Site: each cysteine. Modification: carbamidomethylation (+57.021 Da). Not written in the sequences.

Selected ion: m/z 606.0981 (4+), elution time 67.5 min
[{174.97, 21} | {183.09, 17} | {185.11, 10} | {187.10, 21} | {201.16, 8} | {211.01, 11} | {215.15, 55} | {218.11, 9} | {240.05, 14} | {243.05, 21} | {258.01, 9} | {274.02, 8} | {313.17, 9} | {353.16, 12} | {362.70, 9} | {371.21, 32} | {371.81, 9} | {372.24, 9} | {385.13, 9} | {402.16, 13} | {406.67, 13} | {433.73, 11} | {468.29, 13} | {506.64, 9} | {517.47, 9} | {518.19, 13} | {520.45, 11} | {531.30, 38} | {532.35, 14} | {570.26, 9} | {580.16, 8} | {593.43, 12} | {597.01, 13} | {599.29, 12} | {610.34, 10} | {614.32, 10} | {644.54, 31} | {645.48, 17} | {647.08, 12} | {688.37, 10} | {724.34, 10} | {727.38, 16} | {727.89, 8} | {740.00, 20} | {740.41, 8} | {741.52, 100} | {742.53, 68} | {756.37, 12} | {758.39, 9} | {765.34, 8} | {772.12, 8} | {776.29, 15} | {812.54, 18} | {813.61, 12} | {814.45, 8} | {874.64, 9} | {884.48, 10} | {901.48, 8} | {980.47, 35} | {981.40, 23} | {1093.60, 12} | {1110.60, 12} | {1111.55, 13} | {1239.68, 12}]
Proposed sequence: ELIERLEDLKEQLAPLEKVR
Confidence in the match: 0.99
Modifications: none | Calculated mass: 2420.3639 Da | Precursor mass error: -0.2 ppm | Intensity explained: 51% | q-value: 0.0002 | Source protein: Calcium uniporter protein, mitochondrial (MCU, Q8NE86) | Location: 202-221 | Measured neutral mass: 2420.363 Da | Order taken from the database: E1-L2, I3-L9, E11-L13
Assignments:
y1: 174.97
a2: 215.15
b2: 243.05
y2: 274.02
y6++: 371.21
y3-NH3: 385.13
y3: 402.16
y4: 531.30
y4 isotope: 532.35
y5: 644.54
y5 isotope: 645.48
y6-NH3: 724.34
y18+++: 727.38
b12-H2O++: 740.00
y6: 741.52
y7: 812.54
y7 isotope: 813.61
b8-H2O: 980.47
b8-H2O isotope: 981.40
b9-H2O: 1093.60
b9: 1111.55
b10: 1239.68

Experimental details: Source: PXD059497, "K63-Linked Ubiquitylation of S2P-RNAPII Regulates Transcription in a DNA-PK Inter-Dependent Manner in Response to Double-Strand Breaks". The analysed material came from Homo sapiens. Experimental condition: strain: U2OS; material: cell lysate immunoprecipitate; treatment: neocarzinostatin; time: 2 h; antibody: S2P-RNAPII; extract: immunoprecipitation, on-bead digestion. Peptides were produced with trypsin as the protease. Note that the data were acquired on Orbitrap Fusion Lumos with HCD fragmentation. Low-resolution MS/MS; allow 0.5 m/z on fragment masses.